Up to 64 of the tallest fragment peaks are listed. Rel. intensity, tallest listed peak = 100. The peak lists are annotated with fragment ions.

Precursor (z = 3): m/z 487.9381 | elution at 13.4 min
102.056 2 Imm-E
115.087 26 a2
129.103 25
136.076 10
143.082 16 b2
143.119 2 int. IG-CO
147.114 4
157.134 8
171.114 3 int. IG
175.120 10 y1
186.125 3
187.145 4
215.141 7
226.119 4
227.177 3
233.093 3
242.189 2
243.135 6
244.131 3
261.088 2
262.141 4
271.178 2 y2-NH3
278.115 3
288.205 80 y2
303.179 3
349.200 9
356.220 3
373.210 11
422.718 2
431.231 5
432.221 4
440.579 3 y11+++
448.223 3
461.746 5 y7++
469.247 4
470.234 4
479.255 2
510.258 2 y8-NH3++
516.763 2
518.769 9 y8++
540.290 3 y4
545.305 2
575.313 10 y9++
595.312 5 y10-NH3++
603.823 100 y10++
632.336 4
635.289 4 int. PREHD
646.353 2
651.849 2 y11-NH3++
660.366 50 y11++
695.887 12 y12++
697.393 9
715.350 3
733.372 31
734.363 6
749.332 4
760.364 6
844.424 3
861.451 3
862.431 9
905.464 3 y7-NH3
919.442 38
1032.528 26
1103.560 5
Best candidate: AAIGINPREHDIR (0.99)
PTMs: none
Monoisotopic mass: 1460.7848 Da
Precursor mass error: +5.2 ppm
Explained intensity: 54%
Backbone bonds with an ion: 9 of 12
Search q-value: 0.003
Specificity: one end was not made by the enzyme
Order taken from the database: P7-E9, H10-D11

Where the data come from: Organism of origin: Desulfofundulus sp. TPOSR. The sample: strain: TPOSR (DSM 110707); genome: GCF_011393055.1; material: cells; time: mid-exponential phase. Enzyme: trypsin. Mass spectrometer Orbitrap Exploris 480, fragmentation HCD.